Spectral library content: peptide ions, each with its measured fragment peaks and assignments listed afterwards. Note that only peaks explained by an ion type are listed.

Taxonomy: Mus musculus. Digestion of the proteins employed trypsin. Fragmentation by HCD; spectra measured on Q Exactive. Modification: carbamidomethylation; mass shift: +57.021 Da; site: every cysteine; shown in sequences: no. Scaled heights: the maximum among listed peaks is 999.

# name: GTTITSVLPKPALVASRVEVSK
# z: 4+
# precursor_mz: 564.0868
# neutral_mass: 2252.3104
m/e & height & ion \\
1255.741 & 194 & y_12 \\
974.568 & 63 & y_9 \\
941.063 & 254 & y_18^2 \\
890.541 & 135 & y_17^2 \\
875.496 & 93 & y_8 \\
847.025 & 76 & y_16^2 \\
804.457 & 38 & y_7 \\
797.489 & 203 & y_15^2 \\
740.947 & 760 & y_14^2 \\
699.090 & 125 & y_20^3 \\
692.422 & 83 & y_13^2 \\
665.406 & 203 & y_19^3 \\
628.375 & 999 & y_12^2 \\
627.712 & 758 & y_18^3 \\
594.029 & 164 & y_17^3 \\
579.847 & 45 & y_11^2 \\
559.833 & 71 & prec-NH3^4 \\
559.584 & 68 & prec-H2O^4 \\
544.330 & 51 & y_10^2 \\
531.995 & 94 & y_15^3 \\
507.331 & 34 & int(PKPAL) \\
494.300 & 82 & y_14^3 \\
419.251 & 115 & y_12^3 \\
401.240 & 58 & int(ITSV) \\
333.214 & 52 & y_3 \\
288.156 & 126 & int(TSV) \\
282.182 & 39 & int(PAL) \\
270.145 & 199 & int(TSV-H2O) \\
242.114 & 206 & b_3-H2O \\
234.145 & 102 & y_2 \\
226.155 & 304 & int(PK) \\
215.139 & 130 & int(TI) \\
189.088 & 39 & int(TS) \\
187.144 & 439 & int(TI-CO) \\
187.109 & 38 & int(SV) \\
169.098 & 41 & int(PA) \\
159.113 & 34 & int(SV-CO) \\
159.077 & 75 & b_2 \\
Conf.: near certain, 99%

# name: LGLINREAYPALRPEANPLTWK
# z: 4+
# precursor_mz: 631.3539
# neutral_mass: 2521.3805
m/e & height & ion \\
1055.561 & 52 & y_9 \\
1030.567 & 238 & b_9 \\
1002.575 & 71 & a_9 \\
988.540 & 69 & b_18^2 \\
940.017 & 57 & b_17^2 \\
867.507 & 294 & b_8 \\
839.513 & 43 & a_8 \\
828.449 & 68 & y_14^2 \\
803.776 & 809 & y_21^3 \\
784.768 & 254 & y_20^3 \\
747.416 & 999 & y_13^2 isotope \\
747.070 & 286 & y_19^3 \\
746.918 & 788 & y_13^2 \\
738.413 & 52 & y_13-NH3^2 \\
709.379 & 213 & y_18^3 \\
698.396 & 131 & y_12^2 \\
662.874 & 59 & y_11^2 \\
644.380 & 69 & y_5 \\
498.282 & 193 & y_13^3 \\
434.242 & 147 & y_3 \\
333.193 & 204 & y_2 \\
284.197 & 74 & b_3 \\
Conf.: near certain, 99%

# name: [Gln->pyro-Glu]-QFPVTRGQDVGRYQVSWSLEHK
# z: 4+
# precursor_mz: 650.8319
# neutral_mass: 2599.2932
m/e & height & ion \\
1012.483 & 140 & b_9 \\
901.459 & 271 & b_16^2 \\
892.445 & 131 & b_16-H2O^2 \\
886.443 & 201 & y_7 \\
857.944 & 137 & b_15^2 \\
852.432 & 120 & y_14^2 \\
808.406 & 318 & b_14^2 \\
799.410 & 252 & y_6 \\
794.915 & 190 & y_13^2 \\
786.408 & 97 & y_13-NH3^2 \\
781.406 & 637 & y_20^3 \\
749.055 & 492 & y_19^3 \\
745.384 & 123 & y_12^2 \\
716.030 & 482 & y_18^3 \\
613.332 & 394 & y_5 \\
586.557 & 999 & y_20^4 isotope \\
586.307 & 848 & y_20^4 \\
526.302 & 108 & y_4 \\
356.161 & 112 & b_3 \\
284.172 & 270 & y_2 \\
267.148 & 97 & y_2-NH3 \\
266.163 & 94 & y_2-H2O \\
231.113 & 506 & a_2 \\
Conf.: near certain, 99%

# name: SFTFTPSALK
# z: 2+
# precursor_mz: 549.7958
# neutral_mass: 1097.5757
m/e & height & ion \\
864.484 & 358 & y_8 \\
846.479 & 31 & y_8-H2O \\
763.436 & 173 & y_7 \\
616.368 & 242 & y_6 \\
540.791 & 83 & prec-H2O^2 \\
515.319 & 290 & y_5 \\
497.278 & 44 & y_9-H2O^2 \\
423.741 & 134 & y_8-H2O^2 \\
369.217 & 39 & int(PSAL) \\
336.156 & 74 & b_3 \\
318.145 & 68 & b_3-H2O \\
299.684 & 25 & y_6-H2O^2 \\
260.198 & 82 & y_2 \\
256.131 & 46 & int(PSA) \\
249.124 & 83 & int(FT) \\
235.108 & 259 & b_2 \\
221.129 & 117 & int(FT-CO) \\
207.113 & 999 & a_2 \\
185.093 & 29 & int(PS) \\
159.077 & 56 & int(SA) \\
147.113 & 240 & y_1 \\
131.082 & 29 & int(SA-CO) \\
130.087 & 128 & y_1-NH3 \\
129.103 & 259 & y_1-H2O \\
120.081 & 412 & Imm-F \\
86.097 & 562 & Imm-L/I \\
84.082 & 252 & Imm-K-NH3 \\
Conf.: near certain, 99%

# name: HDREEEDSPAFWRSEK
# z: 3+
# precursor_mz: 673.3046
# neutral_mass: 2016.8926
m/e & height & ion \\
1107.564 & 169 & y_9 \\
1020.530 & 528 & y_8 \\
998.388 & 538 & b_8 \\
981.366 & 69 & b_8-NH3 \\
980.375 & 389 & b_8-H2O \\
936.402 & 355 & b_15^2 \\
923.479 & 497 & y_7 \\
911.350 & 598 & b_7 \\
883.419 & 90 & y_14^2 \\
871.891 & 66 & b_14^2 \\
852.444 & 587 & y_6 \\
796.322 & 152 & b_6 \\
705.369 & 637 & y_5 \\
667.302 & 679 & prec-H2O^3 \\
611.797 & 64 & y_10^2 \\
583.739 & 598 & b_10^2 \\
554.287 & 555 & y_9^2 \\
548.223 & 360 & b_9^2 \\
539.215 & 167 & b_9-H2O^2 \\
519.291 & 153 & y_4 \\
510.768 & 836 & y_8^2 \\
499.695 & 999 & b_8^2 \\
490.687 & 257 & b_8-H2O^2 \\
490.260 & 161 & int(FWR) \\
456.178 & 670 & b_7^2 \\
426.724 & 141 & y_6^2 \\
398.665 & 156 & b_6^2 \\
334.145 & 164 & b_5^2 \\
258.144 & 65 & y_2-H2O \\
253.093 & 90 & b_2 \\
159.092 & 134 & Imm-W \\
147.113 & 295 & y_1 \\
Conf.: near certain, 99%